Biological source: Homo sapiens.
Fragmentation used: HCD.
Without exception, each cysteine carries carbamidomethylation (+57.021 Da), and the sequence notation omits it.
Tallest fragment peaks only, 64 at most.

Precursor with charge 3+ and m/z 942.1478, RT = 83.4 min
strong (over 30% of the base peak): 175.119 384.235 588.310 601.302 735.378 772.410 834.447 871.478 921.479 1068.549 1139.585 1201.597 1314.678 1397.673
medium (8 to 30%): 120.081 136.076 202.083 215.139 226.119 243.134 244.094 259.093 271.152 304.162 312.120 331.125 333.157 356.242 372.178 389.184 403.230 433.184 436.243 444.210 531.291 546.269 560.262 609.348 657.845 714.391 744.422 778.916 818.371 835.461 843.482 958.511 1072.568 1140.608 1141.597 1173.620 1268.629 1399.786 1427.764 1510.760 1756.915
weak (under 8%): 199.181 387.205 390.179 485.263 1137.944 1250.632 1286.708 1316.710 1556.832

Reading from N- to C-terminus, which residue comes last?
R, arginine.

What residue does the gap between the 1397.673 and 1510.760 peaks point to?
The gap amounts to 113.087; the matching residue is leucine or isoleucine (L/I) at residue mass 113.084.

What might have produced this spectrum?
RNLPQYVSNELLEEAFSVFGQVER
Conf.: firm
Alternatives: none

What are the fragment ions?
175.119  y1
304.162  y2
403.230  y3
531.291  y4
588.310  y5
735.378  y6
834.447  y7
921.479  y8
1068.549  y9
1139.585  y10
1268.629  y11
1397.673  y12
1510.760  y13
271.152  b2
384.235  b3
609.348  b5
772.410  b6
871.478  b7
436.243  b7 2+
958.511  b8
1201.597  b10
601.302  b10 2+
1314.678  b11
657.845  b11 2+
1427.764  b12
714.391  b12 2+
356.242  a3
843.482  a7
202.083  int(SN)
215.139  int(EL-CO)
226.119  int(PQ)
243.134  int(EL)
244.094  int(NE)
259.093  int(EE)
331.125  int(SNE)
333.157  int(FGQ)
372.178  int(LEE)
389.184  int(PQY)
444.210  int(SNEL)
485.263  int(ELLE)
120.081  immonium F
136.076  immonium Y

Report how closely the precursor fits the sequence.
The calculated m/z equals 942.1470; accordingly, the error equals +0.9 ppm.